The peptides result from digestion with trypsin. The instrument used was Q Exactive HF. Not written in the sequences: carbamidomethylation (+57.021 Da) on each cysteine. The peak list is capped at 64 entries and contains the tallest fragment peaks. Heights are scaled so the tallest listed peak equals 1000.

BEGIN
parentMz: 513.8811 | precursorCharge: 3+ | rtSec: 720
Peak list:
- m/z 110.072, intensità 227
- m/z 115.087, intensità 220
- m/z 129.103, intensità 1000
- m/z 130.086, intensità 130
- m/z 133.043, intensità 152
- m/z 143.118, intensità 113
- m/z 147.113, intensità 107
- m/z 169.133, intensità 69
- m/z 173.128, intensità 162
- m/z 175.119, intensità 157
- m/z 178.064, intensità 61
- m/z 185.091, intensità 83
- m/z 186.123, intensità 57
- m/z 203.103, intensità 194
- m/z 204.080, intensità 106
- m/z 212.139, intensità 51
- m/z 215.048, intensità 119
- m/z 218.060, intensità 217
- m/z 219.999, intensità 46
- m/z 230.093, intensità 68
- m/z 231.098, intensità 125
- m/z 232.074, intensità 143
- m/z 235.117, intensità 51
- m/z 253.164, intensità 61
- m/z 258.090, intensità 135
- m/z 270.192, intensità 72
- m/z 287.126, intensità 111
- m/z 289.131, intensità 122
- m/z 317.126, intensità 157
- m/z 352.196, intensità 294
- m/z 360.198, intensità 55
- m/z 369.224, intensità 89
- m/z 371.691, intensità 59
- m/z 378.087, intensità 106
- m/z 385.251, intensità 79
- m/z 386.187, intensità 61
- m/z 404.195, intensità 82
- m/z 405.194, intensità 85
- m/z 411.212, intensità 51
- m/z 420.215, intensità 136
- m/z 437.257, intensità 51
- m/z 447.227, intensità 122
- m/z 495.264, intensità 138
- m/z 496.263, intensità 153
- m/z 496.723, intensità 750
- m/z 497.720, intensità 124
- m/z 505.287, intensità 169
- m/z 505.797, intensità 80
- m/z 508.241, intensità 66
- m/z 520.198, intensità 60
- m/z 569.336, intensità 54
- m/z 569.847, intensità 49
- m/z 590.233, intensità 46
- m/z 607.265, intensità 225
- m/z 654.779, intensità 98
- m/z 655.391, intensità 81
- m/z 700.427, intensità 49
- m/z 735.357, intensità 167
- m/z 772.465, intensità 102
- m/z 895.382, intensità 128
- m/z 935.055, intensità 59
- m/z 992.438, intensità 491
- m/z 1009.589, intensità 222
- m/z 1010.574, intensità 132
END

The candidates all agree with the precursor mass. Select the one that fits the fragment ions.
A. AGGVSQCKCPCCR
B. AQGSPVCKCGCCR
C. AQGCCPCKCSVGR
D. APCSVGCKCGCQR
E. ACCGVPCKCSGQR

ACCGVPCKCSGQR, labeled E.

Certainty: firm
Fragment ions: 496.723 (y8++), 992.438 (y8), 607.265 (y5), 735.357 (y6), 317.126 (internal-CGV), 175.119 (y1), 133.043 (imm(C(cam))), 232.074 (b2), 895.382 (y7), 447.227 (y4), 204.080 (a2), 378.087 (internal-CCG), 654.779 (y11++), 386.187 (internal-PCK), 360.198 (y3), 590.233 (y5-NH3)